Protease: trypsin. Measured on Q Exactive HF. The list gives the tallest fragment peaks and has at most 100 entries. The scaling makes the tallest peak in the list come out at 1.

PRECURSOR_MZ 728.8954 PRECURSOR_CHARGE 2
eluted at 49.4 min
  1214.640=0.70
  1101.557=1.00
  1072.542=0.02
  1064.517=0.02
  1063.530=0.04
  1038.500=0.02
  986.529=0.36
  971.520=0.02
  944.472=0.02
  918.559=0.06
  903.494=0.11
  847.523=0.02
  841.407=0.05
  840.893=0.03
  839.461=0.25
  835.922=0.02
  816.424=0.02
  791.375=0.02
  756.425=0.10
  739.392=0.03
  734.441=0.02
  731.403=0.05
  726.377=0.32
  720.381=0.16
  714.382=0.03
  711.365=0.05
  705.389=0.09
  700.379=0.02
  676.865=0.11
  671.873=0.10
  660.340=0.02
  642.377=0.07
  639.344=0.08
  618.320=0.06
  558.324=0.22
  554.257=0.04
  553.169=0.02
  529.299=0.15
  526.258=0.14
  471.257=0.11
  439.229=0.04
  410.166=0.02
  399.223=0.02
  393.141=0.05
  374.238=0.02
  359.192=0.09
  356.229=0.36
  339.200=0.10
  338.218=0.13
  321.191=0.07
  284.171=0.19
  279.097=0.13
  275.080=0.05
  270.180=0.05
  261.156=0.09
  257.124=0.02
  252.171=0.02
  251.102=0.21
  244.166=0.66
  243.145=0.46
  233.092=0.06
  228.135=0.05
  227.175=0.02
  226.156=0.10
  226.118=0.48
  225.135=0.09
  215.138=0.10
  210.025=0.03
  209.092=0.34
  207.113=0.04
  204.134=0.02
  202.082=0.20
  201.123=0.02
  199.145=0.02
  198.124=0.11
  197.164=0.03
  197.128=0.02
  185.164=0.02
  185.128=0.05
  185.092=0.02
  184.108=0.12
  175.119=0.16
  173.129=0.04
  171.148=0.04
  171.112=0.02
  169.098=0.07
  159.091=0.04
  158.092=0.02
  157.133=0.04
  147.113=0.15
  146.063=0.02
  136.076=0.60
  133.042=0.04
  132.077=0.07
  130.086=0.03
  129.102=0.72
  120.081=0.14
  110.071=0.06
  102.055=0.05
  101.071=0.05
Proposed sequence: NKIDFISLSYTR
Conf.: 0.50
Close rivals: NKIDFLSLSYTR (0.50)
The sequence fits with Ile and with Leu.
Peaks accounted for for the first candidate: y1 (175.119), y3 (439.229), y4 (526.258), y5 (639.344), y6 (726.377), y7 (839.461), y8 (986.529), y9 (1101.557), y10 (1214.640), y11++ (671.873), b2 (243.145), b3 (356.229), b4 (471.257), b5 (618.320), b6 (731.403), y1-NH3 (158.092), b2-H2O (225.135), b2-NH3 (226.118), b3-H2O (338.218), b3-NH3 (339.200), b6-NH3 (714.382), parent-NH3++ (720.381), int(IS-CO) (173.129), int(IS) (201.123), int(SY-H2O) (233.092), int(SY) (251.102), Imm-F (120.081), Imm-Y (136.076)